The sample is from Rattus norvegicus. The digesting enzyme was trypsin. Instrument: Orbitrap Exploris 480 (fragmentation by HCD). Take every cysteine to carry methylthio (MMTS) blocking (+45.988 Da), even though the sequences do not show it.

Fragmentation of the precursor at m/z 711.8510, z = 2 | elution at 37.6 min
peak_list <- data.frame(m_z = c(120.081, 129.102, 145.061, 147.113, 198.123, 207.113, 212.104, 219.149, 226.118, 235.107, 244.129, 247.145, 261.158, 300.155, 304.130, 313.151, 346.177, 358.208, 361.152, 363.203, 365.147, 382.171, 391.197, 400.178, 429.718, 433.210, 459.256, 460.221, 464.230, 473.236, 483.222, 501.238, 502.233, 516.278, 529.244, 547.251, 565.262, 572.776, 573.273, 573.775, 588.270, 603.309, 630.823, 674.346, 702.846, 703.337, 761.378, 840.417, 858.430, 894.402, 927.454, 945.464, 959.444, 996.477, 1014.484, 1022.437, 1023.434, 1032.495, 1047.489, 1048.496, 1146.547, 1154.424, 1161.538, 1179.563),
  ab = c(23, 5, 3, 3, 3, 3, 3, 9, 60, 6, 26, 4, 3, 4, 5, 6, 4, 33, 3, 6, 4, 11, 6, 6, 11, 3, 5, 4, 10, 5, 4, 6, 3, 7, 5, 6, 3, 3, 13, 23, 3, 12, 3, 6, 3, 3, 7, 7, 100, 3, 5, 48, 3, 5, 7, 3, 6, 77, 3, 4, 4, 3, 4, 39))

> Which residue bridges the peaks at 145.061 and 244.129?
Difference 99.068, in line with valine (V) (residue mass 99.068).

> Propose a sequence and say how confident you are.
GSVFSSPSASGTPNK, very high, 99%

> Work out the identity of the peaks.
120.081 immonium F | 129.102 y1-H2O | 145.061 b2 | 147.113 y1 | 207.113 int. FS-CO | 212.104 int. PN | 219.149 int. VF-CO | 226.118 b3-H2O | 235.107 int. FS | 244.129 b3 | 247.145 int. VF | 261.158 y2 | 313.151 int. TPN | 358.208 y3 | 363.203 a4 | 391.197 b4 | 429.718 y9^2 | 459.256 y4 | 460.221 b5-H2O | 464.230 y10-H2O^2 | 473.236 y10^2 | 516.278 y5 | 547.251 b6-H2O | 565.262 b6 | 603.309 y6 | 674.346 y7 | 702.846 parent-H2O^2 | 703.337 parent-NH3^2 | 761.378 y8 | 840.417 y9-H2O | 858.430 y9 | 927.454 y10-H2O | 945.464 y10 | 1014.484 y11-H2O | 1032.495 y11 | 1179.563 y12

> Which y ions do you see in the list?
y1, y2, y3, y4, y5, y6, y7, y8, y9, y10, y11 and y12.

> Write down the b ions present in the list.
b2, b3, b4 and b6.

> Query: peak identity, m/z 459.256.
The peak at m/z 459.256 is assigned to y4, which represents the last 4 residues (TPNK), charge 1+.